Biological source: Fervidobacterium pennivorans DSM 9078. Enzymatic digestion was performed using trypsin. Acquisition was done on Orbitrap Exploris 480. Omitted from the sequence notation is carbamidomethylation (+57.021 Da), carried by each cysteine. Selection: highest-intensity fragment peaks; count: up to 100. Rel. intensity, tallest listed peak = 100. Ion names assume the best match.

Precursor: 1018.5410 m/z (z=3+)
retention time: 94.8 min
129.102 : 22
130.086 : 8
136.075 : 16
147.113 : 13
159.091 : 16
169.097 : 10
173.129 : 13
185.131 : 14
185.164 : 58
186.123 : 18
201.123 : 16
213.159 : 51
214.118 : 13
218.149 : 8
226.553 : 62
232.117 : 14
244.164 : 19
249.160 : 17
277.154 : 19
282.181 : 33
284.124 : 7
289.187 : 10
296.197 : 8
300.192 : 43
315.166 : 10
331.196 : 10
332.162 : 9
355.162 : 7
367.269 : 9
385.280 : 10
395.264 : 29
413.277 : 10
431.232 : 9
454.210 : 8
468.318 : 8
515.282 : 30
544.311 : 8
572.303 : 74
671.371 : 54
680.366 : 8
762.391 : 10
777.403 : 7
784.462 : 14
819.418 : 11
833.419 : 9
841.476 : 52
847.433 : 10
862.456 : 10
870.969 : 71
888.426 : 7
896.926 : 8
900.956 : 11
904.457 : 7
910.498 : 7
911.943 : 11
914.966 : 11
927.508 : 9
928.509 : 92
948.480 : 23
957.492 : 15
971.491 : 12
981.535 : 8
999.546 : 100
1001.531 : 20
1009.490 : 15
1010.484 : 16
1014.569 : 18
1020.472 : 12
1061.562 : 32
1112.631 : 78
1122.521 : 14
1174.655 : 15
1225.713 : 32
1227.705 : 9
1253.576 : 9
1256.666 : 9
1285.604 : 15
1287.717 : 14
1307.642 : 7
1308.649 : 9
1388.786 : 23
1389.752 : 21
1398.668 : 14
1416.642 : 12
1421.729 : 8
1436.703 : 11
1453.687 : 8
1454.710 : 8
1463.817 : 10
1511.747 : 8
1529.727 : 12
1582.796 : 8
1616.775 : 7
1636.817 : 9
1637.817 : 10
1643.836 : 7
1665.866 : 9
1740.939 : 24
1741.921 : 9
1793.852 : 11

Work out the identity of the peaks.
y(11) (999.546) | y(10) (928.509) | y(12) (1112.631) | y(6) (572.303) | a(2) (185.164) | y(7) (671.371) | y(9) (841.476) | b(2) (213.159) | b(3) (300.192) | b(3)-H2O (282.181) | y(13) (1225.713) | y(5) (515.282) | b(4)-H2O (395.264) | y(14) (1388.786) | y(1)-H2O (129.102) | YL internal (277.154) | YL-CO internal (249.160) | y(2)-NH3 (201.123) | imm. Y (136.075) | y(8) (784.462) | y(1) (147.113) | b(16)^2 (971.491) | b(4) (413.277) | y(3) (289.187) | a(4) (385.280) | b(14)^2 (833.419) | SLM internal (332.162) | b(5) (544.311) | y(2) (218.149) | y(1)-NH3 (130.086) | y(11)-H2O (981.535) | y(10)-H2O (910.498) | GPEA internal (355.162) | GPE internal (284.124)

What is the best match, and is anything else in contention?
1. VLSLMSEEDKKEYLYILASGIVGPEAAK [high]

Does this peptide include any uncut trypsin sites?
2 found, after K10 and K11.